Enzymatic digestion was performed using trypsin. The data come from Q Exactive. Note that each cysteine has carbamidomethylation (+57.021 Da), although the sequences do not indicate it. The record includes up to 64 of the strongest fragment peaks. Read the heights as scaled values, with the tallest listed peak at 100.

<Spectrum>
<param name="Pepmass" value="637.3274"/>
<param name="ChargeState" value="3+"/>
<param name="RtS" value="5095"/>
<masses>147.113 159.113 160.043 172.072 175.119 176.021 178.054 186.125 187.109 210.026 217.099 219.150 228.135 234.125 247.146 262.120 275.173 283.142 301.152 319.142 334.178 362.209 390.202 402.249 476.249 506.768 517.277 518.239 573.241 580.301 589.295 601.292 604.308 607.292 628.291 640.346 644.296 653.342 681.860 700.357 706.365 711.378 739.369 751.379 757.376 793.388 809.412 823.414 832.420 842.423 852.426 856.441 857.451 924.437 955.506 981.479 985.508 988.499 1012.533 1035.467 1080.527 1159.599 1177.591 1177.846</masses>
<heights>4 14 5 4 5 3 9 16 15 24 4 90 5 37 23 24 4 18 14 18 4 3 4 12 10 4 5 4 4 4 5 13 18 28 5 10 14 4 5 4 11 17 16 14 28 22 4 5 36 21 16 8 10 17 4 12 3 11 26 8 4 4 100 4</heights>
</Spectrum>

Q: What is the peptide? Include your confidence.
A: FVSVDGKPVETFSDVQR (prob. 99%)

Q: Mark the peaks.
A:
  175.119 y1
  402.249 y3
  517.277 y4
  604.308 y5
  751.379 y6
  852.426 y7
  981.479 y8
  1080.527 y9
  1177.591 y10
  589.295 y10++
  653.342 y11++
  681.860 y12++
  739.369 y13++
  832.420 y15++
  247.146 b2
  334.178 b3
  1159.599 b11
  580.301 b11++
  823.414 y15-H2O++
  219.150 a2
  159.113 internal-VS-CO
  186.125 internal-GK
  187.109 internal-VS
  228.135 internal-VQ
  301.152 internal-DGK
Probably co-isolated: NFGIMAHIDAGK (2+), giving y1 147.113, b2 262.120, y3 275.173, b3 319.142, y4 390.202, y6 640.346, y7 711.378, y8 842.423, y9 955.506, y10 1012.533